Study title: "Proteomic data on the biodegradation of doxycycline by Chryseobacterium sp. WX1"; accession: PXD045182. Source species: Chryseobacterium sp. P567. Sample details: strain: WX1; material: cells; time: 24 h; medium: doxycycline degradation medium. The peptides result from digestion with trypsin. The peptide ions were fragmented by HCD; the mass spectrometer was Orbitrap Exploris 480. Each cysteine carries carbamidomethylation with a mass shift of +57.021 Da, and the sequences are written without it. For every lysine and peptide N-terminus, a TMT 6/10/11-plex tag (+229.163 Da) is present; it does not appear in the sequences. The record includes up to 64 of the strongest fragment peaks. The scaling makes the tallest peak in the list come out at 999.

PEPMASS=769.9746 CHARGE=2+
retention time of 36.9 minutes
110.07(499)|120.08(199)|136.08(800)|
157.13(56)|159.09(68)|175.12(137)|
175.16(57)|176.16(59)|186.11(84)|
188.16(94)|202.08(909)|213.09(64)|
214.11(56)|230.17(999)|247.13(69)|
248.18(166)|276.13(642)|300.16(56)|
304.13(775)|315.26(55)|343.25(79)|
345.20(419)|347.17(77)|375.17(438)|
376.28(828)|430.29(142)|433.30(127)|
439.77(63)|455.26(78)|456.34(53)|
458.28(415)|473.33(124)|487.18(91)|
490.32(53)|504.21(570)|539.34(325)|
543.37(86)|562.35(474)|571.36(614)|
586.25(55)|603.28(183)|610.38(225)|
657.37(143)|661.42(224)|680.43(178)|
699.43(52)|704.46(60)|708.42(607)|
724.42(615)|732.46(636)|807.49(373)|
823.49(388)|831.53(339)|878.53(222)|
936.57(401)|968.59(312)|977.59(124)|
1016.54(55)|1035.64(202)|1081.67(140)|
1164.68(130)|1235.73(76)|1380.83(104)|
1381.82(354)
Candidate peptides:
  DILHVAVWK [99%]
Modifications: only the fixed ones; Formula: C68[13C]8H121N15[15N]2O16; Matched intensity: 45%; Observed mass: 1537.935 Da; Residues whose order the peaks leave open: none
Peak assignments:
immonium H: 110.07
immonium W: 159.09
intact tag: 230.17
b1+: 345.20
y1+: 376.28
a2+: 430.29
b6++: 439.77
b2+: 458.28
a3+: 543.37
y2+: 562.35
b3+: 571.36
y3+: 661.42
a4+: 680.43
b4+: 708.42
y4+: 732.46
b5+: 807.49
y5+: 831.53
b6+: 878.53
y6+: 968.59
b7+: 977.59
y7+: 1081.67